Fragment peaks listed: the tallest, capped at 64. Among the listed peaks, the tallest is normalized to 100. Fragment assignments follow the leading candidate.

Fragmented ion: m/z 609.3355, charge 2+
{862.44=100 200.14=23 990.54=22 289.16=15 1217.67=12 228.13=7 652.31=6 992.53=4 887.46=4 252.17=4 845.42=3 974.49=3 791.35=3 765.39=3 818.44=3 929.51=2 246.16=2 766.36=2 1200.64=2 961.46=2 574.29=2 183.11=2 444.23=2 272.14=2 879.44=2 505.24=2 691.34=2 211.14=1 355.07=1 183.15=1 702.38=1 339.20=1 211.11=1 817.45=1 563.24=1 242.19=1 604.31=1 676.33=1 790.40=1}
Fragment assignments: y2 (289.16), y4 (505.24), y5 (652.31), y6 (765.39), y7 (862.44), y8 (990.54), b2 (228.13), b8 (929.51), y2-NH3 (272.14), y7-NH3 (845.42), b2-NH3 (211.11), b3-NH3 (339.20), a2 (200.14), parent (1217.67), int. PI-CO (183.15), int. PI (211.14), int. IK (242.19), int. PIFTD (574.29)
Best match: NIKPIFTDNR [0.99]
PTMs: none; Calculated monoisotopic mass: 1216.6564 Da; Bonds covered: 6 of 9; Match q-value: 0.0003; Observed mass: 1216.656 Da; Order taken from the database: N1-I2, T7-D8, N9-R10

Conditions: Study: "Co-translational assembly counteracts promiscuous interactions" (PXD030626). Species: Saccharomyces cerevisiae. Cleavage enzyme: trypsin. Acquisition instrument: Orbitrap Fusion Lumos. The peak lists were processed by MaxQuant, which moves fragments of known charge to their 1+ m/z.